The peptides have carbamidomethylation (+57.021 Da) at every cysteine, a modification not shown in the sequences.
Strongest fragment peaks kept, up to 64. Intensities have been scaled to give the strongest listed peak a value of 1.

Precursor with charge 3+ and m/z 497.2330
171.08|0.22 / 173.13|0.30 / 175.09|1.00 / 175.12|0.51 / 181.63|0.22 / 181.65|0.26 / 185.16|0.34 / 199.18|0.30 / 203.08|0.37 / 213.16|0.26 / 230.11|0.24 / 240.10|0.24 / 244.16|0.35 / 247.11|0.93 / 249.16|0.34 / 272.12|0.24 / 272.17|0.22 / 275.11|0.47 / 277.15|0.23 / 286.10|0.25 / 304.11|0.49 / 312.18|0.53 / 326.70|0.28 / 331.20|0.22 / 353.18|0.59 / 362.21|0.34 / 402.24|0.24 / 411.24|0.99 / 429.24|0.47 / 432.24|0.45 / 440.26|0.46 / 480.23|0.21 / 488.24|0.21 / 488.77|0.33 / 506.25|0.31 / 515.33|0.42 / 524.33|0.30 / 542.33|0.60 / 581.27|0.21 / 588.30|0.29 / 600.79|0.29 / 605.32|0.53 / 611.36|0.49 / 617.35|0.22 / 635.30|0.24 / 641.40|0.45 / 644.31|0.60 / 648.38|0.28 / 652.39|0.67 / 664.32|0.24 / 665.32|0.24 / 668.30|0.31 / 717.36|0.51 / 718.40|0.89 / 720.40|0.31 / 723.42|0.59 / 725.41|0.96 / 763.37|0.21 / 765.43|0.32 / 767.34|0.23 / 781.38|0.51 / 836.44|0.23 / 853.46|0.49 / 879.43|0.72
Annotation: 175.12 is y1+ +R; 312.18 is y2+ +H; 411.24 is y3+ +V; 524.33 is y4+ +I; 611.36 is y5+ +S; 725.41 is y6+ +N; 853.46 is y7+ +Q; 600.79 is y10++ +TDM; 644.31 is y11++ +S; 203.08 is b2+ +AM; 836.44 is y7-NH3+; 635.30 is y11-H2O++; 175.09 is a2+; 286.10 is internal STD-H2O; 304.11 is internal STD
Putative peptide: AMSTDMQNSIVHR
P(correct): 99%
Competing matches: none close
Chemical formula: C59H100N20O21S2
Error: -2.8 ppm
Bonds covered: 9 of 12
Source protein: Protein transport protein TIP20 (TIP20, P33891)
Residues: 509-521
Species: Saccharomyces cerevisiae
Order taken from the database: A1-M2, T4-M6

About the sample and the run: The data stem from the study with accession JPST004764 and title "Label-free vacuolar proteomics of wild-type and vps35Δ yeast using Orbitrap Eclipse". The sample was sourced from Saccharomyces cerevisiae. Sample details: strain: BY4741; material: isolated vacuoles; genotype: vps35 deletion; time: stationary phase. Enzyme: trypsin. The fragmentation method was HCD, and the measurements were made on Orbitrap Eclipse.